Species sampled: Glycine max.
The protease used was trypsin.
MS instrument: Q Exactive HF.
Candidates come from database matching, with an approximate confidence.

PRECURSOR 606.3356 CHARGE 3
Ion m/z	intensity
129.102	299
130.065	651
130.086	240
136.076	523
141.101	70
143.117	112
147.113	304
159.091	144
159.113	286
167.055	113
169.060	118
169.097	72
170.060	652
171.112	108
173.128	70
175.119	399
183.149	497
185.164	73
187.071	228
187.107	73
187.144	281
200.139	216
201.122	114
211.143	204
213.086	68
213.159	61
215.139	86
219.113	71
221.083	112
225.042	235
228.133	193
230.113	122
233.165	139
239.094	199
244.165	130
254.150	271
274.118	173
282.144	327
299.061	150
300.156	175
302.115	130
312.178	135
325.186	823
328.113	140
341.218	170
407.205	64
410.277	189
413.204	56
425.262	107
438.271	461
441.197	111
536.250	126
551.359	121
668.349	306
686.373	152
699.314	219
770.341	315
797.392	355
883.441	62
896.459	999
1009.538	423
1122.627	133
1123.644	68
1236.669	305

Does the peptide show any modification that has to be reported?
No modification to report.

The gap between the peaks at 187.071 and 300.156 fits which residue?
The gap comes to 113.085. The residue that fits is leucine or isoleucine (L/I), residue mass 113.084.

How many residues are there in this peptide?
A total of 16 residues.

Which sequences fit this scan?
EGLAPINLIVENELHR (secure)

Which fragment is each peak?
896.459 [y7] | 325.186 [internal PIN] | 438.271 [internal PINL] | 1009.538 [y8] | 175.119 [y1] | 797.392 [y6] | 282.144 [b3-H2O] | 668.349 [y5] | 1236.669 [y10] | 187.071 [b2] | 300.156 [b3] | 341.218 [internal INL] | 312.178 [y2] | 1122.627 [y9] | 551.359 [internal PINLI] | 169.060 [b2-H2O] | 425.262 [y3]

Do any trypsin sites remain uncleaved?
No missed cleavages.

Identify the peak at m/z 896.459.
What appears at m/z 896.459 is y7, namely the last 7 residues (VENELHR), charge 1+.

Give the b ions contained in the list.
b2 and b3.

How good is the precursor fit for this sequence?
The calculated m/z is 606.3354, so the error is +0.4 ppm.